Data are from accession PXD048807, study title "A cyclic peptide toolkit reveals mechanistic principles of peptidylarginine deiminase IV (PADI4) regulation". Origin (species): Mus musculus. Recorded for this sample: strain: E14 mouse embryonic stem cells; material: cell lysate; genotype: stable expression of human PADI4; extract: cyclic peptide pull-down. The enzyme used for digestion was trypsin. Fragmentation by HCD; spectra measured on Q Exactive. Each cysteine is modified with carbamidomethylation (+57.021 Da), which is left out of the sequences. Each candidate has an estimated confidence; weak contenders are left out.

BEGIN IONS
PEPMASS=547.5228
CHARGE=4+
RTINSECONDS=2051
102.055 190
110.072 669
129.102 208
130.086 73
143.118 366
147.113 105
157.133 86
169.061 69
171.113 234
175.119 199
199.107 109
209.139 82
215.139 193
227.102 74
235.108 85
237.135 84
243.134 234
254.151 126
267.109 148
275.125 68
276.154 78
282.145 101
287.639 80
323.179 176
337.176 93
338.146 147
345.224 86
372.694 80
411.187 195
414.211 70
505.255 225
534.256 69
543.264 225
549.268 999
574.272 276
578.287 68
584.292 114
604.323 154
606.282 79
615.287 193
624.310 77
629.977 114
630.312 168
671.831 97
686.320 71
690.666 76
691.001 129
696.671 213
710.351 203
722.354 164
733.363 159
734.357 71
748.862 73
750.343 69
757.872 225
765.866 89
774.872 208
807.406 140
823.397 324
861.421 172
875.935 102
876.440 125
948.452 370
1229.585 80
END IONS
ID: VAEHHVATLSGHSQEVCGLR
Reliability: 99%
Elemental formula: C91H147N31O30S | Theoretical neutral mass: 2186.0651 Da | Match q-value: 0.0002 | Protein: Cell division cycle protein 20 homolog (Cdc20, Q9JJ66) | Taxon: Mus musculus
Assigned peaks: 102.06: immonium E, 110.07: immonium H, 143.12: a(2), 171.11: b(2), 175.12: y(1), 209.14: int HV-CO, 215.14: int TL, 237.14: int HV, 267.11: int EH, 275.13: int HH, 282.15: b(3)-H2O, 287.64: b(5)^2+, 337.18: b(6)^2+, 338.15: int AEH, 345.22: y(3), 372.69: b(7)^2+, 414.21: b(8)-H2O^2+, 505.26: y(4), 534.26: y(9)-H2O^2+, 543.26: y(9)^2+, 574.27: b(5), 584.29: y(16)^3+, 604.32: y(5), 606.28: y(11)-H2O^2+, 615.29: y(11)^2+, 629.98: y(17)^3+, 630.31: y(17)^3+ M+1, 671.83: y(12)^2+, 696.67: y(19)^3+, 722.35: y(13)^2+, 733.36: y(6), 748.86: y(14)-H2O^2+, 757.87: y(14)^2+, 807.41: y(15)^2+, 861.42: y(7), 875.94: y(16)^2+, 876.44: y(16)^2+ M+1, 948.45: y(8)